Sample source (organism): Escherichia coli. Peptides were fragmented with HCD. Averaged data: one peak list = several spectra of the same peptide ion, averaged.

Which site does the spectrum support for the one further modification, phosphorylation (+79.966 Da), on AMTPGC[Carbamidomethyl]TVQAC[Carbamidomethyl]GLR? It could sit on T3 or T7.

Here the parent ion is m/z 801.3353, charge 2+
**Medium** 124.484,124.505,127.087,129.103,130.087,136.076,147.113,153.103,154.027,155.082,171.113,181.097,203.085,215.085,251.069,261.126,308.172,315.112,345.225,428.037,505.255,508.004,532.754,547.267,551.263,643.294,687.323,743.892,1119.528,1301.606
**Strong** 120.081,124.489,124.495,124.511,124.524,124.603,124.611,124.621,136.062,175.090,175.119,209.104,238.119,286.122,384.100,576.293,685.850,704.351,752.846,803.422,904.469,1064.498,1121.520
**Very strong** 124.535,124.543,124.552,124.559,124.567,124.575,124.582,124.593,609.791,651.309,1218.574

The location is T3: AMT[Phospho]PGC[Carbamidomethyl]TVQAC[Carbamidomethyl]GLR. Fits T3, not T7: y11²⁺ at 609.791, y9 at 1064.498 and y11 at 1218.574.

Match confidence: 99%
Annotation: 175.119 y1; 345.225 y3; 505.255 y4; 576.293 y5; 704.351 y6; 803.422 y7; 904.469 y8; 1064.498 y9; 532.754 y9²⁺; 1121.520 y10; 1218.574 y11; 609.791 y11²⁺; 203.085 b2; 384.100 b3; 687.323 y6-NH3; 1301.606 y12-H3PO4; 651.309 y12-H3PO4²⁺; 286.122 b3-H3PO4; 175.090 a2; 315.112 internal PGC[Carbamidomethyl]; 643.294 internal PGC[Carbamidomethyl]TVQ